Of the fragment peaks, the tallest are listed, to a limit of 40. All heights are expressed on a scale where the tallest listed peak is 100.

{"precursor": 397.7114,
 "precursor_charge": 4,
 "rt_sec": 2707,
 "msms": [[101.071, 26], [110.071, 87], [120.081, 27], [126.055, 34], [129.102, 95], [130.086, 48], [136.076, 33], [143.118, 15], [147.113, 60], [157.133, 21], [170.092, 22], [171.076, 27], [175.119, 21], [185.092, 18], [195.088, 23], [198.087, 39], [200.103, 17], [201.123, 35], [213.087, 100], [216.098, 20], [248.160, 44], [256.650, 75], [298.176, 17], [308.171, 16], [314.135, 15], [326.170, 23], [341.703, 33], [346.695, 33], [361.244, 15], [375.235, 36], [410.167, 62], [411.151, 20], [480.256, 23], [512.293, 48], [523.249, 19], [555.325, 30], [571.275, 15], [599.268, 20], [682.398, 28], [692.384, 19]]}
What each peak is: 101.071: a_1, 110.071: H immonium, 129.102: y_1-H2O, 130.086: y_1-NH3, 147.113: y_1, 185.092: int. SP, 195.088: int. HG, 198.087: b_2-H2O, 200.103: int. AQ, 213.087: int. PD, 216.098: b_2, 248.160: y_2, 308.171: int. GHL, 326.170: int. PDI, 346.695: y_6 2+, 361.244: y_3, 410.167: b_4-H2O, 411.151: b_4-NH3, 480.256: y_9-NH3 2+, 523.249: b_5-H2O, 555.325: y_5, 692.384: y_6
Hits:
1) QSPDIAQGVHGHLTK 90%
PTMs: none
Error: -0.0 ppm
Share of listed intensity explained: 62%
Peptide ends: one end was not made by the enzyme
Order not fixed by the main ion series: Q1-S2, P3-V9, G11-H12

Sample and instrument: The sample was sourced from Arabidopsis thaliana. Experimental condition: genotype: FER-GFP transgenic; treatment: FER-GFP pull-down. Cleavage enzyme: trypsin. Data were collected with HCD fragmentation on Q Exactive Plus.